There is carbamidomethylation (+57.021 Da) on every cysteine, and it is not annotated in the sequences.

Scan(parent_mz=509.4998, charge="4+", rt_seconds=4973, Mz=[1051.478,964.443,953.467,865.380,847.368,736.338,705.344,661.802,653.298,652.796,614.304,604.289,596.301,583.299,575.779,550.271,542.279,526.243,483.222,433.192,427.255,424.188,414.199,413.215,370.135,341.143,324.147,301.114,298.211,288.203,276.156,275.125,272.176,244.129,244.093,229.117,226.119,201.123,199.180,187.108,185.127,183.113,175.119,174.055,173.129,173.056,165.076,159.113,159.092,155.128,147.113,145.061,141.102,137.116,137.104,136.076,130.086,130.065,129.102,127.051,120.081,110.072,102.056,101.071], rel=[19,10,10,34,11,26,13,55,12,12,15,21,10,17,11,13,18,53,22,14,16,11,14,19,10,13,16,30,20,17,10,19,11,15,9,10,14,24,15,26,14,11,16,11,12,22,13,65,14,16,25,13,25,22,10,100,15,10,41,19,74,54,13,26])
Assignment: GDQLLSVN[+0.9840]GVSVEGEHHEK [high, 99%]
Mods: deamidation on N8; Chemical formula: C85H135N25O33; Calculated monoisotopic mass: 2033.9654 Da; Mass error: +2.3 ppm; Precursor neutral mass: 2033.970 Da
Fragment matches:
  661.802 y12++
  110.072 H immonium
  526.243 y9++
  129.102 y1-H2O
  865.380 y7
  301.114 b3
  101.071 Q immonium
  736.338 y6
  147.113 y1
  173.056 b2
  604.289 y11++
  1051.478 y9
  413.215 y3
  244.129 internal GVS
  130.086 y1-NH3
  433.192 y7++
  414.199 b4
  226.119 internal GVS-H2O
  102.056 E immonium
  145.061 a2
  550.271 y4
  653.298 y12-H2O++ isotope
  652.796 y12-H2O++
  575.779 y10++
  424.188 y7-H2O++
  847.368 y7-H2O
  596.301 b6-H2O
  964.443 y8
  276.156 y2

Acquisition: The biological source of the sample is Homo sapiens. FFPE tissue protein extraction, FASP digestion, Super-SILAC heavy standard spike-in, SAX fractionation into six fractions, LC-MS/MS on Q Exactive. Sample conditions: material: prostate tissue, formalin-fixed paraffin-embedded; method: Super-SILAC spike-in standard, SAX fractionation, Q Exactive; extract: whole cell protein extract, FASP digest. The peptides come from proteins digested with trypsin. Note that fragmentation was by HCD.